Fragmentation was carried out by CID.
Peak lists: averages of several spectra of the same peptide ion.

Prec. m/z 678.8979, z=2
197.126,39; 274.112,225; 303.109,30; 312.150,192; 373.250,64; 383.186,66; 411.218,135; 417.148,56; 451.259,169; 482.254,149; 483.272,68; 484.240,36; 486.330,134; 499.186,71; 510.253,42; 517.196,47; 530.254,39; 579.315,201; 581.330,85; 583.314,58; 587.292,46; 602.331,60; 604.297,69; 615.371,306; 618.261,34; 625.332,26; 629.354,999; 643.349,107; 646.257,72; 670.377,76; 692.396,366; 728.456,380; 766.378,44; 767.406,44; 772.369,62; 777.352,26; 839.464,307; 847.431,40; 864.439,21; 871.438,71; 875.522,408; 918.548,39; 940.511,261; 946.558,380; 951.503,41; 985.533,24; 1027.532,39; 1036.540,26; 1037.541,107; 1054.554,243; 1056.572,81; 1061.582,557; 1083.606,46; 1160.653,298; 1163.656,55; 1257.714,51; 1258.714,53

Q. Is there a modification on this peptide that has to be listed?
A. None.

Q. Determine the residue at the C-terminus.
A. R, arginine.

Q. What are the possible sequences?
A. {"VPVDAFLELVVR": "firm, 99%"}

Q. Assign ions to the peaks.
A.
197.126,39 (b2); 274.112,225 (n/a); 303.109,30 (n/a); 312.150,192 (PVD internal); 373.250,64 (y3); 383.186,66 (PVDA internal); 411.218,135 (b4); 417.148,56 (n/a); 451.259,169 (n/a); 482.254,149 (b5); 483.272,68 (n/a); 484.240,36 (n/a); 486.330,134 (y4); 499.186,71 (n/a); 510.253,42 (n/a); 517.196,47 (n/a); 530.254,39 (PVDAF internal); 579.315,201 (n/a); 581.330,85 (n/a); 583.314,58 (n/a); 587.292,46 (n/a); 602.331,60 (n/a); 604.297,69 (n/a); 615.371,306 (y5); 618.261,34 (n/a); 625.332,26 (n/a); 629.354,999 (y11++); 643.349,107 (n/a); 646.257,72 (n/a); 670.377,76 (precursor-NH3++); 692.396,366 (n/a); 728.456,380 (y6); 766.378,44 (n/a); 767.406,44 (n/a); 772.369,62 (n/a); 777.352,26 (n/a); 839.464,307 (n/a); 847.431,40 (n/a); 864.439,21 (n/a); 871.438,71 (b8); 875.522,408 (y7); 918.548,39 (n/a); 940.511,261 (n/a); 946.558,380 (y8); 951.503,41 (n/a); 985.533,24 (n/a); 1027.532,39 (n/a); 1036.540,26 (n/a); 1037.541,107 (n/a); 1054.554,243 (n/a); 1056.572,81 (n/a); 1061.582,557 (y9); 1083.606,46 (n/a); 1160.653,298 (y10); 1163.656,55 (n/a); 1257.714,51 (n/a); 1258.714,53 (n/a)

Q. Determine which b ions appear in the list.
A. b2, b4, b5 and b8.

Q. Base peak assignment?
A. The ion y11++ accounts for m/z 629.354: the last 11 residues (PVDAFLELVVR), charge 2+.

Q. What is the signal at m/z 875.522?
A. The peak at m/z 875.522 is assigned to y7, which represents the last 7 residues (FLELVVR), charge 1+.

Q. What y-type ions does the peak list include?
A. y3, y4, y5, y6, y7, y8, y9, y10 and y11.